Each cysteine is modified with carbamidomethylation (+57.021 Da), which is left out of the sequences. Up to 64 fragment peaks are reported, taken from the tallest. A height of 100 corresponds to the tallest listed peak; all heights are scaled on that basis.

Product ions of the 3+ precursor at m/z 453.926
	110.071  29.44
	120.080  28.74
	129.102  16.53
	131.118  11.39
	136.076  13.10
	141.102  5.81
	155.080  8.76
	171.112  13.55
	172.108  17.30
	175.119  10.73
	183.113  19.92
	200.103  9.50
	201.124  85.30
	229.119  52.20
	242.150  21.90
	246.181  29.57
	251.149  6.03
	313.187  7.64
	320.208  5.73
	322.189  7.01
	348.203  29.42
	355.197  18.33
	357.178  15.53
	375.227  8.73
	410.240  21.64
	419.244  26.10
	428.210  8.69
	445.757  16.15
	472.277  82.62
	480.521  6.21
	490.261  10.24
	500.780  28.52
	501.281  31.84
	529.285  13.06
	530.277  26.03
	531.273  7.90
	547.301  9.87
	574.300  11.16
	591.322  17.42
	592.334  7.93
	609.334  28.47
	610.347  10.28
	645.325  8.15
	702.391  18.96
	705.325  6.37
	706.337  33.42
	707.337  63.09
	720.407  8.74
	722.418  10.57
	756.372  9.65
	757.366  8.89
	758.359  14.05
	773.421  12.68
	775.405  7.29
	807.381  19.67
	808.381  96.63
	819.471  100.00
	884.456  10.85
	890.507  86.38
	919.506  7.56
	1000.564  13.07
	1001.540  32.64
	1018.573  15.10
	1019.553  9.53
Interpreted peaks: 246.181 y2+, 375.227 y3+, 472.277 y4+, 609.334 y5+, 722.418 y6+, 819.471 y7+, 410.240 y7++, 890.507 y8+, 445.757 y8++, 1018.573 y9+, 229.119 b2+, 591.322 y5-H2O+, 1000.564 y9-H2O+, 1001.540 y9-NH3+, 500.780 y9-H2O++, 501.281 y9-NH3++, 201.124 a2+, 172.108 internal QA-CO, 200.103 internal QA, 242.150 internal IQ, 251.149 internal LH, 313.187 internal IQA, 348.203 internal PLH, 355.197 internal PEK, 357.178 internal DIQ, 574.300 internal PLHPE, 702.391 internal PLHPEK, 110.071 Imm-H
Putative peptide: LDIQAPLHPEKV
Certainty: 0.99
Runners-up: none
PTMs: none
Calculated mass: 1358.7558 Da
Cleavages seen: 9 of 11
Observed mass: 1358.756 Da
Peptide ends: one end was not made by the enzyme
Residues the ladder does not order: L1-D2, K11-V12

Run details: Material from Rattus norvegicus was analysed. Protease for the digest: trypsin. Setup: Orbitrap Exploris 480, HCD.